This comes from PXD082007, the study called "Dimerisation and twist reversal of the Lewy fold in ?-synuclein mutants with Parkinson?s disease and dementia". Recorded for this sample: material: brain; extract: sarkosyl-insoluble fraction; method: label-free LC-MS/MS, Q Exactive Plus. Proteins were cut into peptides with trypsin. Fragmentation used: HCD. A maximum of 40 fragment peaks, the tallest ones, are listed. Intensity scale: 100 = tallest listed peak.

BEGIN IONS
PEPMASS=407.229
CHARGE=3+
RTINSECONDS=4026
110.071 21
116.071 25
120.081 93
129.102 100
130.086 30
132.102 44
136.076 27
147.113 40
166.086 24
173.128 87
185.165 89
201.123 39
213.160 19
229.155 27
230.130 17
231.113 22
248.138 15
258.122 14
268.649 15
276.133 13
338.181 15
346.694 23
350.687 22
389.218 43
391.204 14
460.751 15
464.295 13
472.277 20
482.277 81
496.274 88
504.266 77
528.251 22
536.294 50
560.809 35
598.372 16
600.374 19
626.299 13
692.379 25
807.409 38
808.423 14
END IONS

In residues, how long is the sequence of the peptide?
The peptide is 10 residues long.

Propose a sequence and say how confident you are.
VLSIDQRNFK
Probability correct: 99%
Not ruled out: n/a

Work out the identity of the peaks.
129.102 -> y1-H2O | 120.081 -> immonium F | 185.165 -> a2 | 504.266 -> y8^2 | 147.113 -> y1 | 807.409 -> y6 | 560.809 -> y9^2 | 130.086 -> y1-NH3 | 692.379 -> y5 | 346.694 -> y5^2 | 213.160 -> b2 | 338.181 -> y5-NH3^2 | 460.751 -> y7^2

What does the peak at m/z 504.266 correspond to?
At m/z 504.266 the ion is y8^2, which denotes the last 8 residues (SIDQRNFK), charge 2+.

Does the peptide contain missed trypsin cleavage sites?
The peptide has 1, after R7.